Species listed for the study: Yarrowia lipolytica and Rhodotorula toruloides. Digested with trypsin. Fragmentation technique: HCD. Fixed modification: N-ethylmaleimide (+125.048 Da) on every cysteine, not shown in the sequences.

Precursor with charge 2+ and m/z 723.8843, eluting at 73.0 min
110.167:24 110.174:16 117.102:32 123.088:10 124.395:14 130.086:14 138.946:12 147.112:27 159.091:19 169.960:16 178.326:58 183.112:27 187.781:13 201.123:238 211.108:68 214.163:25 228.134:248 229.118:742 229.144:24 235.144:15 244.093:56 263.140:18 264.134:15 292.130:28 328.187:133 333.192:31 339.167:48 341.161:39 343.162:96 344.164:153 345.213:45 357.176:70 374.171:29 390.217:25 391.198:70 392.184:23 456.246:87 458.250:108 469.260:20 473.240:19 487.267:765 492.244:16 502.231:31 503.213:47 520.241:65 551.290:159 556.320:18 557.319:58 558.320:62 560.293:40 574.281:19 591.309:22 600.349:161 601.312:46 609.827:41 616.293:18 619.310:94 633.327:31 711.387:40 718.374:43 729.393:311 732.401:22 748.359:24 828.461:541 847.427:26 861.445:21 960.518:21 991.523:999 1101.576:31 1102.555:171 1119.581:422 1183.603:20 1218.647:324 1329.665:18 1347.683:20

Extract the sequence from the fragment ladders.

The 2+ precursor ion, m/z 723.8843, has neutral mass 1445.754 Da.

Series: y; read from: C-terminus; start: water plus a proton (19.018):
y1 147.112: +128.094 = K
y2 333.192: +186.080 = W
y3 390.217: +57.025 = G
y4 487.267: +97.050 = P
y5 600.349: +113.082 = L/I
y6 729.393: +129.044 = E
y7 828.461: +99.068 = V
y8 991.523: +163.062 = Y
y9 1119.581: +128.058 = Q
y10 1218.647: +99.066 = V
y11 1347.683: +129.036 = E
Gap between the last y ion and the whole peptide (MH+): 99.08 = V

From a start of one proton (1.007), the b ions read from the N-terminal end:
b2 229.118: +228.111 = maybe D + L/I, or E + V, or M + P; order not shown
b3 328.187: +99.069 = V
b4 456.246: +128.059 = Q
b5 619.310: +163.064 = Y
b6 718.374: +99.064 = V
b7 847.427: +129.053 = E
b8 960.518: +113.091 = L/I

The spectrum is assigned to VEVQYVELPGWK, calculated mass 1445.755 Da. The steps do not tell L from I, so the letters chosen there are not shown by the ladders.

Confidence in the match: very strong, 99%
Fragment ions: 130.086 y1-NH3, 147.112 y1, 159.091 imm(W), 201.123 a2, 211.108 b2-H2O, 228.134 internal-VQ, 229.118 b2, 235.144 internal-YV-CO, 263.140 internal-YV, 264.134 internal-QY-CO, 292.130 internal-QY, 328.187 b3, 333.192 y2, 339.167 internal-EVQ-H2O, 341.161 internal-PGW, 357.176 internal-EVQ, 374.171 internal-YVE-H2O, 390.217 y3, 391.198 internal-VQY, 392.184 internal-YVE, 456.246 b4, 487.267 y4, 520.241 internal-EVQY, 551.290 y9-H2O++, 560.293 y9++, 600.349 y5, 601.312 y10-NH3++, 609.827 y10++, 619.310 b5, 711.387 y6-H2O, 718.374 b6, 729.393 y6, 828.461 y7, 847.427 b7, 960.518 b8, 991.523 y8, 1101.576 y9-H2O, 1102.555 y9-NH3, 1119.581 y9, 1218.647 y10, 1329.665 y11-H2O, 1347.683 y11